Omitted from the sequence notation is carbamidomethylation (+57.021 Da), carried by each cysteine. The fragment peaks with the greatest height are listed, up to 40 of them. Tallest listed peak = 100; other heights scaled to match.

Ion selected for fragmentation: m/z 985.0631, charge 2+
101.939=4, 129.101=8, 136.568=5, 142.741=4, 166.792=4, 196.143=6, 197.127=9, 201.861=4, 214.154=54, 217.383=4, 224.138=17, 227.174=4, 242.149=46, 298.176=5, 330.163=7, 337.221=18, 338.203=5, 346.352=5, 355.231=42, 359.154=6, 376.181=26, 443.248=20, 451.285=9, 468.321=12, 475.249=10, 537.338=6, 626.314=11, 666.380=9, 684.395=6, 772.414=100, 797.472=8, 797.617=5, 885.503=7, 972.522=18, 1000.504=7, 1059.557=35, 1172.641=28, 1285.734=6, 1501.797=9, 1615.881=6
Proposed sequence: QIIISEIISSLPSIVNDK (confidence 99%)
Modified residues: none
Theoretical neutral mass: 1968.1143 Da
Intensity explained: 89%
Bond coverage: 11 of 17
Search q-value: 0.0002
Protein match: Pumilio homolog 3 (PUM3, Q15397)
Residues: 419-436
Taxon: Homo sapiens
Peak annotations:
129.101 y1-H2O
214.154 a2
224.138 b2-H2O
227.174 II internal
242.149 b2
298.176 SLP internal
330.163 ISE internal
337.221 b3-H2O
338.203 b3-NH3
355.231 b3
359.154 y3-NH3
376.181 y3
443.248 IISE internal
451.285 b4-NH3
468.321 b4
475.249 y4
537.338 b5-H2O
626.314 PSIVND internal
666.380 b6-H2O
684.395 b6
772.414 y7
797.472 b7
885.503 y8
972.522 y9
1059.557 y10
1172.641 y11
1285.734 y12
1501.797 y14

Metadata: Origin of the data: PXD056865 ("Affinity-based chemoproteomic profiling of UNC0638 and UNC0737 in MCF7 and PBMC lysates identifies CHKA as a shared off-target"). The sample was prepared from Homo sapiens. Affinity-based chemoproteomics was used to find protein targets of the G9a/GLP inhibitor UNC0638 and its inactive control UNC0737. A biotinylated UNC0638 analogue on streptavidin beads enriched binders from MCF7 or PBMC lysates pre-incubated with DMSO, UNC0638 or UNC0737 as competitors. Recorded for this sample: strain: peripheral blood mononuclear cells; material: whole cell lysate; extract: affinity pull-down on immobilised UNC0965 (biotinylated UNC0638). The proteins were cleaved with trypsin. The experiment used Q Exactive as its mass spectrometer. Peaks come from MaxQuant's processed lists, in which most multiply charged fragments are given as 1+.